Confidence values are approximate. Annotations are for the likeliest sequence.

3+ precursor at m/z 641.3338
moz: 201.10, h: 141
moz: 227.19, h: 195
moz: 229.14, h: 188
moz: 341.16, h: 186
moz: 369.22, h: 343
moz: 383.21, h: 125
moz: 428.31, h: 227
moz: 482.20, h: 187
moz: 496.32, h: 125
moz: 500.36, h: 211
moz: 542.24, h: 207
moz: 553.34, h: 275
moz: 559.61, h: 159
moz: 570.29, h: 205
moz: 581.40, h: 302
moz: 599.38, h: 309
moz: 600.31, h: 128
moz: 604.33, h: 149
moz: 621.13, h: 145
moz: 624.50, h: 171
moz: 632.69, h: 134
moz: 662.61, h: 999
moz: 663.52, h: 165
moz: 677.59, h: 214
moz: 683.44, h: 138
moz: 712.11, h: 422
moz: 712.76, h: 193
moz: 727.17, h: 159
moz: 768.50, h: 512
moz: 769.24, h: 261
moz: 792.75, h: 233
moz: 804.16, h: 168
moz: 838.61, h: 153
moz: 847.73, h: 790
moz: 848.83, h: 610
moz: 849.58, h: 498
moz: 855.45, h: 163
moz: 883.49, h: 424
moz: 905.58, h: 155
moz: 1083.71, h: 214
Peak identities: {"662.61": "y12++ or b13++", "847.73": "y16++", "768.50": "y14++", "712.11": "y13++", "369.22": "b4-H2O", "599.38": "y5 or b6", "581.40": "b6-H2O or y5-H2O", "428.31": "y8++", "500.36": "b5", "229.14": "b2", "482.20": "b5-H2O", "804.16": "y15++", "855.45": "y8", "201.10": "a2"}
Best match: LDSALVPQWGNAADHVTK - 90%
Modified residues: none; Monoisotopic mass: 1920.9694 Da; Precursor mass error: +5.3 ppm; Explained intensity: 47%; Cleavages seen: 5 of 17; Precursor neutral mass: 1920.980 Da

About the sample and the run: The sample material stems from Cutibacterium granulosum DSM 20700. The protease here was trypsin. The mass spectrometer used was Orbitrap Fusion Lumos, with CID as the fragmentation method. Fragment m/z values are accurate only to about 0.5.